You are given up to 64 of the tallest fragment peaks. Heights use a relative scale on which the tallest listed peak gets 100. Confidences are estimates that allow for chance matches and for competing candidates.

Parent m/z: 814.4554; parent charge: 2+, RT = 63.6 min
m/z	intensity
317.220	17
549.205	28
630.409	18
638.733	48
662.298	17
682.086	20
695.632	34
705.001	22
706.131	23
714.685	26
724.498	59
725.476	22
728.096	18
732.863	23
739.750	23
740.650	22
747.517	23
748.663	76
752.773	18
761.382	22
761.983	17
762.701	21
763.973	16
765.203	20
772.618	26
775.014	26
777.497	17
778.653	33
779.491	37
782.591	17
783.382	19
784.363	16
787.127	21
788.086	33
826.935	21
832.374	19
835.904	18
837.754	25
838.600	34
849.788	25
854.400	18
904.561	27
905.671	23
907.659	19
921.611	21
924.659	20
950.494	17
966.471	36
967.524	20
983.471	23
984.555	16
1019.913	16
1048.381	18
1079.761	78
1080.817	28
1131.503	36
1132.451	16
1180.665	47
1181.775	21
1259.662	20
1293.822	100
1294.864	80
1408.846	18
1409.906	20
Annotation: 1259.662 [y11], 724.498 [b7], 1180.665 [b11], 1293.822 [b12 +L], 1408.846 [b13 +D]
Ranking:
  GVIVKINNQLTLDSN [60%]
  something unlisted [40%]
Observed mass: 1626.896 Da

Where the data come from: Source organism: Homo sapiens. Digestion enzyme: none used. Instrument used: LTQ Orbitrap. Fragmentation used: CID.